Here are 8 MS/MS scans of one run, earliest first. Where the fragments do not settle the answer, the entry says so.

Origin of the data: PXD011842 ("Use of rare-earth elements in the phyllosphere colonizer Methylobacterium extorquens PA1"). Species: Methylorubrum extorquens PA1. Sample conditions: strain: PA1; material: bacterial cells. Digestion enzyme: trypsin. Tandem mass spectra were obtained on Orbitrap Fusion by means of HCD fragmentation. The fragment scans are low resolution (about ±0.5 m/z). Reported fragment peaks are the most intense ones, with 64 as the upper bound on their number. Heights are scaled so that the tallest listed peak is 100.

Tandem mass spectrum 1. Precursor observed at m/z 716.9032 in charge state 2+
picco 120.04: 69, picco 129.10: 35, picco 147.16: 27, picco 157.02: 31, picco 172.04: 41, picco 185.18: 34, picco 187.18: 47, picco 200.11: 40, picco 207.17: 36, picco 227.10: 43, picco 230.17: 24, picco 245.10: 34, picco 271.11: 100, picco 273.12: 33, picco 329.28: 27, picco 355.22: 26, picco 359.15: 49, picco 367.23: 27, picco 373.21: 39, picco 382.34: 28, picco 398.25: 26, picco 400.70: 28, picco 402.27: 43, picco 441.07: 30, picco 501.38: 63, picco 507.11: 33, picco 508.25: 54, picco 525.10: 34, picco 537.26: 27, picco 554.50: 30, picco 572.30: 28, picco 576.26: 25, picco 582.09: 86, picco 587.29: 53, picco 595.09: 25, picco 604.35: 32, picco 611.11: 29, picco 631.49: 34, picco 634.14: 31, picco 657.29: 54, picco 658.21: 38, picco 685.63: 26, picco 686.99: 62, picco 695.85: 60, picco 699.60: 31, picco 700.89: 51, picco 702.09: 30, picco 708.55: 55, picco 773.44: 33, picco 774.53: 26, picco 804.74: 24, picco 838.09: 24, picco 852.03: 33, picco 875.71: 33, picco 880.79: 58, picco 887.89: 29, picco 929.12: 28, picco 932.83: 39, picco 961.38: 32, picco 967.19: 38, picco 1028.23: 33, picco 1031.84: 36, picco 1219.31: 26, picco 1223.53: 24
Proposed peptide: (+43.01)-QVMVFKPSNVLK [0.90]
Intensity explained: 29%
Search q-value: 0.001
Protein: Integration host factor subunit alpha (ihfA, A9W4E5)
Measured neutral mass: 1431.792 Da
Matched peaks: {"b2": 271.11, "y10^2+": 582.09, "imm F": 120.04, "b4": 501.38, "y6": 657.29, "y3": 359.15, "b3": 402.27, "b1": 172.04, "y8": 932.83, "y9": 1031.84, "y1-H2O": 129.10, "y11^2+": 631.49, "y6^2+": 329.28, "y1": 147.16}

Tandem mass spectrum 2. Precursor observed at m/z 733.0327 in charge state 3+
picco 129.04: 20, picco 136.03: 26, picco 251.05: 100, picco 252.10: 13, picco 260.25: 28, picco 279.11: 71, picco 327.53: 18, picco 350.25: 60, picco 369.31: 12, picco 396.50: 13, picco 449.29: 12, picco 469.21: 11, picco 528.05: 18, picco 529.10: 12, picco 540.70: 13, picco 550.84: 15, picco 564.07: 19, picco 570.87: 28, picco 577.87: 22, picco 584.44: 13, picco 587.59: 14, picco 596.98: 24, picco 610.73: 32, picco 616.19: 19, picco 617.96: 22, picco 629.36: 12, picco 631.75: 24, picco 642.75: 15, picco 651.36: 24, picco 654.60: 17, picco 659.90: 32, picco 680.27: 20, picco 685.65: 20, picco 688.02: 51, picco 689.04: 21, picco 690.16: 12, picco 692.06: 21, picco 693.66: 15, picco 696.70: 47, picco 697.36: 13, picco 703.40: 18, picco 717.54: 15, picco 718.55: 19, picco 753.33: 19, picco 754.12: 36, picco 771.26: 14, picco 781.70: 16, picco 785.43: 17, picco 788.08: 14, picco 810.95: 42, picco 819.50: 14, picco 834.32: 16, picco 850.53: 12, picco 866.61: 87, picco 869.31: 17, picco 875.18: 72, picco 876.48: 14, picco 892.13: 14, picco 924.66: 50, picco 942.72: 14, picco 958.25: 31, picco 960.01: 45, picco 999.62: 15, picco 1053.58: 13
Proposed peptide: DYAVQDLGN(+0.98)GRTEFQIELK [0.90] or DYAVQDLGNGRTEFQ(+0.98)IELK [0.05]
Intensity explained: 39%
Protein: Small ribosomal subunit protein uS8 (rpsH, A0A1S1PAI5)
Measured neutral mass: 2196.076 Da
Matched peaks for the leading candidate: {"a2": 251.05, "y15^2+": 875.18, "b2": 279.11, "b3": 350.25, "y16^2+": 924.66, "y12^2+": 696.70, "y17^2+": 960.01, "y14^2+": 810.95, "y10^2+": 610.73, "y2": 260.25, "imm Y": 136.03, "y1-H2O": 129.04, "y13^2+": 753.33, "b4": 449.29}

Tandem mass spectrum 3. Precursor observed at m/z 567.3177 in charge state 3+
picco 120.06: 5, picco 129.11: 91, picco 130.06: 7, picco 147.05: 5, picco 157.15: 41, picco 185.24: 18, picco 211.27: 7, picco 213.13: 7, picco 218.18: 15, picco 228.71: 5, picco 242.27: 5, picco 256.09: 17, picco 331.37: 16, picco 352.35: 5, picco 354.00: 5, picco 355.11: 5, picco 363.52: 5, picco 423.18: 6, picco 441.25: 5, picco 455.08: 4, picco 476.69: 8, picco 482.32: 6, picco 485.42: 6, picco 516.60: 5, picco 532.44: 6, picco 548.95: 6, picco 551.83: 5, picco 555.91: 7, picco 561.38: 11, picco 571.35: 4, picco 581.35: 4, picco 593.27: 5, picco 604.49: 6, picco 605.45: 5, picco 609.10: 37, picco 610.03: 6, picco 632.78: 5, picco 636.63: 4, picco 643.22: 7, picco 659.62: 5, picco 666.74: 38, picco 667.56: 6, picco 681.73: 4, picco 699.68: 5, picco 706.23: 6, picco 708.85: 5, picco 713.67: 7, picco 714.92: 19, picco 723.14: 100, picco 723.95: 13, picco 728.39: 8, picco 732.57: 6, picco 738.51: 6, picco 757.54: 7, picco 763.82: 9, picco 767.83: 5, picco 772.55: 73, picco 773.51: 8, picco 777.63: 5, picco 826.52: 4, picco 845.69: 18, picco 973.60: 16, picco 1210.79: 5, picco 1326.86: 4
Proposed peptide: (+43.01)-IVLDNEKIQSWLAK [0.85]
Intensity explained: 67%
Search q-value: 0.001
Protein: Small ribosomal subunit protein bS16 (rpsP, A9W0G1)
Measured neutral mass: 1698.931 Da
Matched peaks: {"y12^2+": 723.14, "a1 or y1-H2O": 129.11, "y13^2+": 772.55, "b1": 157.15, "y11^2+": 666.74, "y10^2+": 609.10, "b3^2+": 185.24, "y7": 845.69, "b2": 256.09, "y8": 973.60, "y3": 331.37, "y2": 218.18, "precursor-H2O^3+": 561.38, "y13-H2O^2+ or y13-NH3^2+": 763.82, "y6": 732.57, "y5": 604.49, "b9^2+": 548.95, "y9^2+": 551.83, "b13^2+": 777.63, "y1": 147.05, "b5-NH3": 581.35}

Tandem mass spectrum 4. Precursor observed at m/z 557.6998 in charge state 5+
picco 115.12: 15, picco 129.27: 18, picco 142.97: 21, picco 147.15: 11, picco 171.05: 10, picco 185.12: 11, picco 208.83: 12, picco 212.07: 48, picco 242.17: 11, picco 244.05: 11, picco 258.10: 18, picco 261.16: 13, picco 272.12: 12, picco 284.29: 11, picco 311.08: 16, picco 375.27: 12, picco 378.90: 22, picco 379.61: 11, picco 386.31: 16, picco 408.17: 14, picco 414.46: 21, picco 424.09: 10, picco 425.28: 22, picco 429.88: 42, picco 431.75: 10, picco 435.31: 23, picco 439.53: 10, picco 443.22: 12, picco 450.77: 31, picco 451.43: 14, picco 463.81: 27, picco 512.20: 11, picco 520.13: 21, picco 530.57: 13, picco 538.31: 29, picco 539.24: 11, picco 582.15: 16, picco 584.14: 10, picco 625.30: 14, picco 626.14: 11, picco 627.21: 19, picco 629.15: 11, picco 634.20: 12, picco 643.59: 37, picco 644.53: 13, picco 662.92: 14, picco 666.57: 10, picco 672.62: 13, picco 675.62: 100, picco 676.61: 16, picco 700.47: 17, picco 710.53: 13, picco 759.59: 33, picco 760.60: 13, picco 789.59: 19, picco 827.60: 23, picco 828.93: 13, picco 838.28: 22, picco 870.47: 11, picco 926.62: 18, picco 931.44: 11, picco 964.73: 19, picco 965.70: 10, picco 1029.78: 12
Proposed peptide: HGFTSLLAVIAPNLPC(+57.02)KPN(+0.98)TLMFNK [0.50] or HGFTSLLAVIAPN(+0.98)LPC(+57.02)KPNTLMFNK [0.30] or HGFTSLLAVIAPNLPC(+57.02)KPNTLMFNK selected as M+1 [0.10]
Protein: 5,6,7,8-tetrahydromethanopterin hydro-lyase (Mchl_2169, B7KXE2)
Measured neutral mass: 2783.463 Da
Matched peaks for the leading candidate: {"b6": 643.59, "b8": 827.60, "b4-H2O": 425.28, "b7^2+": 378.90, "b8^2+": 414.46, "y13^2+": 789.59, "y1-H2O": 129.27, "b9": 926.62, "y3": 408.17, "y2": 261.16, "b6 iso1": 644.53, "b4": 443.22, "y1": 147.15}

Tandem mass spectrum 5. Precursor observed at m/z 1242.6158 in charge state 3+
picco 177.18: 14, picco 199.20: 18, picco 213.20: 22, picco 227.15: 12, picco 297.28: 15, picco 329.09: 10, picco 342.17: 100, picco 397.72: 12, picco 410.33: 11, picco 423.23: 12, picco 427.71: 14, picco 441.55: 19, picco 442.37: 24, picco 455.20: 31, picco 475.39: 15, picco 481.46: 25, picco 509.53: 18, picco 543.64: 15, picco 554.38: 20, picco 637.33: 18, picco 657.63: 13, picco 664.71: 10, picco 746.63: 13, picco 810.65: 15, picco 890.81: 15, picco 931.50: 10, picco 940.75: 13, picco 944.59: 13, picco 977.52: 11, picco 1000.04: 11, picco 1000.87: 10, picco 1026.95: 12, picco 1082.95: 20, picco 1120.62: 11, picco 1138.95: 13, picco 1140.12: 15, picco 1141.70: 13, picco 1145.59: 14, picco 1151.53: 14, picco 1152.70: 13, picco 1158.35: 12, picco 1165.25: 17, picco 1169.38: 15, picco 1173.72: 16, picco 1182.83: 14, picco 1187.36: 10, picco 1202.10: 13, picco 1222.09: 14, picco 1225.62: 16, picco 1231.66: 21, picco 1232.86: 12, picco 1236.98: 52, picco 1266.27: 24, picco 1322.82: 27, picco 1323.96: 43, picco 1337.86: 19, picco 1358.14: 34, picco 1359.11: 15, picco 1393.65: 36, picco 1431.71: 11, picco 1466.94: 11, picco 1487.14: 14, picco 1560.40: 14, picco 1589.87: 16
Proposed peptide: LLDLVAEDAAALGC(+57.02)NAQIAHALTITEC(+57.02)GSSADGQIR selected as M+1 [0.45] or LLDLVAEDAAALGC(+57.02)N(+0.98)AQIAHALTITEC(+57.02)GSSADGQIR [0.10] or LLDLVAEDAAALGC(+57.02)NAQ(+0.98)IAHALTITEC(+57.02)GSSADGQIR [0.05]
Measured neutral mass: 3724.826 Da (M+1 peak)
Matched peaks for the leading candidate: {"b3": 342.17, "y13": 1393.65, "y26^2+": 1358.14, "b4": 455.20, "b5": 554.38, "a2": 199.20, "b31-H2O^2+": 1560.40, "b2": 227.15}

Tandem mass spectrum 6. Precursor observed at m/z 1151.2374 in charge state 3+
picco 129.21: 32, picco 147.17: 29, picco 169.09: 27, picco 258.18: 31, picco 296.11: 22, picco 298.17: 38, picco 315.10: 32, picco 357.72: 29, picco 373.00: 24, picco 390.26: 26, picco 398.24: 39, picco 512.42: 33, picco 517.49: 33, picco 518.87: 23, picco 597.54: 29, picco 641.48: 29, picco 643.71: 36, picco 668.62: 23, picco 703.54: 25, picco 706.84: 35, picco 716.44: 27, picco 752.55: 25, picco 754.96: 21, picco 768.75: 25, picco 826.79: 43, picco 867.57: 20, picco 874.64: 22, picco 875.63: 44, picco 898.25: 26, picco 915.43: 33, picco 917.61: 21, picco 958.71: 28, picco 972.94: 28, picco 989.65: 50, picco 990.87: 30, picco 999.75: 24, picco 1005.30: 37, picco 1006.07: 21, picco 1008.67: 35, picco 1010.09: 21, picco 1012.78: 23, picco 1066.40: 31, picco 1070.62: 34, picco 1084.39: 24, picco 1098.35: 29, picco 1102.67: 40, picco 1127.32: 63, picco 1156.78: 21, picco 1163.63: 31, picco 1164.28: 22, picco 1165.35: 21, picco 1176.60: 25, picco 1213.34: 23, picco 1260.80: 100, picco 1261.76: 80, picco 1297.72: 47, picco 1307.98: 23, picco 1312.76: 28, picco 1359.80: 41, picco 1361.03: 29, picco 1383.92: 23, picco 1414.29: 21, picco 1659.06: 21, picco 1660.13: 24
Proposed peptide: NAEGASWAKPNWPVVAN(+0.98)GEIVSALDGNWGALEK [0.95]
Intensity explained: 41%
Measured neutral mass: 3450.690 Da
Matched peaks: {"y12": 1260.80, "y12 iso1": 1261.76, "y9": 989.65, "y13": 1359.80, "y10": 1102.67, "b3-NH3": 298.17, "y21^2+": 1070.62, "y5": 517.49, "b9": 915.43, "b3": 315.10, "y1-H2O": 129.21, "y22^2+": 1163.63, "y1": 147.17, "b12": 1312.76, "y19^2+": 972.94, "b2-NH3": 169.09, "b7": 716.44, "y6": 703.54, "b10": 1012.78, "y8": 874.64, "y16": 1659.06, "y11-NH3": 1156.78, "b14^2+": 754.96}

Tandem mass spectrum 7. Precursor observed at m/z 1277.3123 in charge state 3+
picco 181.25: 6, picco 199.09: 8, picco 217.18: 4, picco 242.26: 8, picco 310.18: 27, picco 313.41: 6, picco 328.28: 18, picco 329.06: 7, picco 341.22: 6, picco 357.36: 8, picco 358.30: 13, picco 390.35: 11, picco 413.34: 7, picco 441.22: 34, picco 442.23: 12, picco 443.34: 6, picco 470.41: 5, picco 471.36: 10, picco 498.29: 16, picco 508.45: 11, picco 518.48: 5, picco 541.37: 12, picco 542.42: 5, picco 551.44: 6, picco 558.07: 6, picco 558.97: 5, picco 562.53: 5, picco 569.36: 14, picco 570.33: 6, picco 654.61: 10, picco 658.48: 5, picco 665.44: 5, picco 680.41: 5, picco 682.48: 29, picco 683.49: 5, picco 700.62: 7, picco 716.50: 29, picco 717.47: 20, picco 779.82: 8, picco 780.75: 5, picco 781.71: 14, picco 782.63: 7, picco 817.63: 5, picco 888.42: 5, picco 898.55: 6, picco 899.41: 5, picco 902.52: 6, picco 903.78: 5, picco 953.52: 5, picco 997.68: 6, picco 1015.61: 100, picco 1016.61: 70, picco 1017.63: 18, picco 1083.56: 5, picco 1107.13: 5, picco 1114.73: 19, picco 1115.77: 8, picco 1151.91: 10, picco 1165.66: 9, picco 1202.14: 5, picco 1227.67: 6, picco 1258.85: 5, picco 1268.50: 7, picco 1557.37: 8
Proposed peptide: LMILTQSDPDQDVTSEM(+15.99)LPTEIGALVPTTPTGAGGEK selected as M+1 [0.85]
Intensity explained: 50%
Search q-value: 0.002
Protein: Two component, sigma54 specific, transcriptional regulator, Fis family (Mchl_3050, B7KRF2)
Measured neutral mass: 3828.915 Da (M+1 peak)
Matched peaks: {"y11": 1015.61, "y11 iso1": 1016.61, "b6-H2O": 682.48, "y8": 716.50, "y7^2+": 310.18, "y12": 1114.73, "b3": 358.30, "y4": 390.35, "y11^2+": 508.45, "b4": 471.36, "y12 iso1": 1115.77, "b29^2+": 1557.37, "b6": 700.62, "b8": 902.52, "y11-H2O": 997.68, "y19^2+": 898.55, "y6": 518.48, "y9": 817.63, "a2": 217.18}

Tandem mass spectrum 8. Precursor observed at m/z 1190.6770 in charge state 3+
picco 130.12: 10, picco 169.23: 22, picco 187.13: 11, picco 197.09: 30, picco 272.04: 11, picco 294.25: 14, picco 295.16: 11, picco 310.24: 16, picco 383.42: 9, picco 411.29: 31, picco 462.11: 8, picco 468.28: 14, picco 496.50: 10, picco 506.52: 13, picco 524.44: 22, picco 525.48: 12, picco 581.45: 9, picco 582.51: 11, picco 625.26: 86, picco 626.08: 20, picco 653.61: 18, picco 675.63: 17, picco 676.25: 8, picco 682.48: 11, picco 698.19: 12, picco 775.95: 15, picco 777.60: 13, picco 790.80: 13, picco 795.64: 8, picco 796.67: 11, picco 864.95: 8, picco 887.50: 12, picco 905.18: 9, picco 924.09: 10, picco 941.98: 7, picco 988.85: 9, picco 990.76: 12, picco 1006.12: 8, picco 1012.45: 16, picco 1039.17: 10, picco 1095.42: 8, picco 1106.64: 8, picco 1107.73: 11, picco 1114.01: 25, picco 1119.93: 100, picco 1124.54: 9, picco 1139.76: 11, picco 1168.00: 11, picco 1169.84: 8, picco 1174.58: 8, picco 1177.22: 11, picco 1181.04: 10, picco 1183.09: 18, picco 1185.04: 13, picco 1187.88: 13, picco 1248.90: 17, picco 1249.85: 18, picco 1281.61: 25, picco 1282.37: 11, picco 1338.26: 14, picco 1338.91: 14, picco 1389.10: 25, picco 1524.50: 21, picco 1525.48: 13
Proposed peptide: none found
Measured neutral mass: 3569.009 Da